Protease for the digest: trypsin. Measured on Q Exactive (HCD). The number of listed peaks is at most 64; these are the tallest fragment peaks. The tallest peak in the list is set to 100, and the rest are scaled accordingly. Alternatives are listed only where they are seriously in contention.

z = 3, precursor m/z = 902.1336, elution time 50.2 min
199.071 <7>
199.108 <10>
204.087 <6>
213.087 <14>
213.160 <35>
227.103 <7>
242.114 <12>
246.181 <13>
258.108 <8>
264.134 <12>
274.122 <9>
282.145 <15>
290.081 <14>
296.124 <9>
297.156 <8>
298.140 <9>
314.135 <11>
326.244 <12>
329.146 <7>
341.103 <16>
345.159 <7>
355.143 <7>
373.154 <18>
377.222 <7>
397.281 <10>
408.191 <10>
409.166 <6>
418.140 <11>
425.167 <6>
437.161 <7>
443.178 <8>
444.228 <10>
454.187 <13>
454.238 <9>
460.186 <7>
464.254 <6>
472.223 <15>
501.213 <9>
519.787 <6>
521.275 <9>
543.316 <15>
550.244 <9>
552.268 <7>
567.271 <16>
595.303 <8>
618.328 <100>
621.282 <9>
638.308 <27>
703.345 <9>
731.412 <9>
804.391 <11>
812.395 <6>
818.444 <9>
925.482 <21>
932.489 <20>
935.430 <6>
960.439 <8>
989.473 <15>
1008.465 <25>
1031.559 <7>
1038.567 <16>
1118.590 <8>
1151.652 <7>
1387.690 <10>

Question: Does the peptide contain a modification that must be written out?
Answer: Yes: carbamidomethylation on C12.

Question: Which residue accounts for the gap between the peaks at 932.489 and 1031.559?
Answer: They sit 99.070 apart, and that matches valine (V) (residue mass 99.068).

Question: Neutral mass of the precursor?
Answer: Multiplying (m/z − 1.00728) by 3 gives a neutral mass of 2703.379 Da.

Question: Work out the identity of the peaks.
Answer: 246.181 -> y2, 377.222 -> y3, 464.254 -> y4, 521.275 -> y5, 618.328 -> y6, 731.412 -> y7, 818.444 -> y8, 932.489 -> y9, 1031.559 -> y10, 1118.590 -> y11, 213.160 -> b2, 326.244 -> b3, 397.281 -> b4, 925.482 -> b9-H2O, 1038.567 -> b10-H2O, 1151.652 -> b11-H2O, 242.114 -> int PGS, 329.146 -> int QEA, 373.154 -> int PGSM, 418.140 -> int C(+57.02)EQ, 444.228 -> int IAMQ, 460.186 -> int AMQE, 472.223 -> int PGSMV

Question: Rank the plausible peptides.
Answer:
  VLIAMQEASLLC(+57.02)EQSVNSLPGSMVK	very strong